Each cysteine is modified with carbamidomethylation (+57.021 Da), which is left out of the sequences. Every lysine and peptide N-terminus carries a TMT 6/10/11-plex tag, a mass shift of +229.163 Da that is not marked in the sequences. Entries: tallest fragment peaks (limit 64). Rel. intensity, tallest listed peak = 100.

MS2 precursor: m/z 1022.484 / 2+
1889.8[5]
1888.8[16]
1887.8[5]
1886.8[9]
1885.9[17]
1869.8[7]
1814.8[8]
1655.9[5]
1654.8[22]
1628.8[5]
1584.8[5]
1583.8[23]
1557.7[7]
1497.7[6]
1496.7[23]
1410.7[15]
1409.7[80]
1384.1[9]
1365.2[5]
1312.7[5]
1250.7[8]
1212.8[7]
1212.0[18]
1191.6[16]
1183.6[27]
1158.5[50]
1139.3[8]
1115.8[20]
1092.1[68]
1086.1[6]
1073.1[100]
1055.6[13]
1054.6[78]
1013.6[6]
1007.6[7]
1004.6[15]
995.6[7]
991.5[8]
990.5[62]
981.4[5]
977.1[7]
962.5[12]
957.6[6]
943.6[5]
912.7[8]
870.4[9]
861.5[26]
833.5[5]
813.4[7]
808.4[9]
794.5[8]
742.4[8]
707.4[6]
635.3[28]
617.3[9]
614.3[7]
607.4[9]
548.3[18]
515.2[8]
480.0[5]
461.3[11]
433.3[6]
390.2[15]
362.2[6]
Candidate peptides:
1. CASSPEEPYSGYAGALR | firm
Modified residues: only the fixed ones
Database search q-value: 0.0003
Protein's organism: Mus musculus
Interpreted peaks:
y7: 707.4
y8: 794.5
y9: 957.6
y10: 1054.6
y11: 1183.6
y12: 1312.7
y13: 1409.7
y14: 1496.7
y15: 1583.8
y16: 1654.8
b1: 390.2
b2: 461.3
b3: 548.3
b4: 635.3
b6: 861.5
b7: 990.5
b9: 1250.7
b12: 1557.7
b13: 1628.8
b16: 1869.8
b4-18: 617.3
a1: 362.2
a2: 433.3
a4: 607.4
a6: 833.5
a7: 962.5
p-18^2: 1013.6
b7 13C: 991.5
y10 13C: 1055.6
y13 13C: 1410.7
y14 13C: 1497.7
y15 13C: 1584.8
y16 13C: 1655.9

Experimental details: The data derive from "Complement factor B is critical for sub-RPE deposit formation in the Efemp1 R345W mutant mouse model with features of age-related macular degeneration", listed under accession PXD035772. The specimen is from Mus musculus. Protease used: trypsin. The instrument was Orbitrap Fusion Lumos, and the fragmentation method was CID. Low-resolution MS/MS; allow 0.5 m/z on fragment masses.